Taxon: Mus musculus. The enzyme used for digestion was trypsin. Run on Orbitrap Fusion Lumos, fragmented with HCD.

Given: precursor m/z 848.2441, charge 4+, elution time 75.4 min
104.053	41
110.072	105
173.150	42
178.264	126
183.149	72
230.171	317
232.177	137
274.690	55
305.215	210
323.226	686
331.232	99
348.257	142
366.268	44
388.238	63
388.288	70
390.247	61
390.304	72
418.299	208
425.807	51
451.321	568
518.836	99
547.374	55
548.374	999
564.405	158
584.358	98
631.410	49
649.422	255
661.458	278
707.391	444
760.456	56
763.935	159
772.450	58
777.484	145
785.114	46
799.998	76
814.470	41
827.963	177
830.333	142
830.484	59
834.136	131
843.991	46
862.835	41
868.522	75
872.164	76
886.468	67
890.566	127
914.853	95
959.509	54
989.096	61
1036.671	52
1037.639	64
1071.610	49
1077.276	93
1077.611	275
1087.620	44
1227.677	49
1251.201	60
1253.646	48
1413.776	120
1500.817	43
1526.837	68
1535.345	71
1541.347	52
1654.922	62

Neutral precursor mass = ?
The calculation (m/z − 1.00728) × 4 returns 3388.947 Da.

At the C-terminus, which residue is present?
That is lysine (K).

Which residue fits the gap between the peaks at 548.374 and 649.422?
Peak-to-peak difference 101.048; matches threonine (T), residue mass 101.048.

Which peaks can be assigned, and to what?
ion	m/z
y1	451.321
y2	548.374
y2^2	274.690
y3	649.422
b1	418.299
b2^2	425.807
b4	1036.671
b4^2	518.836
b5^2	584.358
b7	1413.776
b7^2	707.391
b8^2	763.935
b9	1654.922
b9^2	827.963
y3-H2O	631.410
b12-H2O^2	959.509
a1	390.304
parent-NH3^4	843.991
Imm-M	104.053
Imm-H	110.072
intact tag	305.215

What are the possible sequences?
(+304.21)-LK(+304.21)GEMMDLQHGSLFLK(+304.21)TPK(+304.21), probability 0.90

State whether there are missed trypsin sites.
2; cleavage was missed after K2 and K16.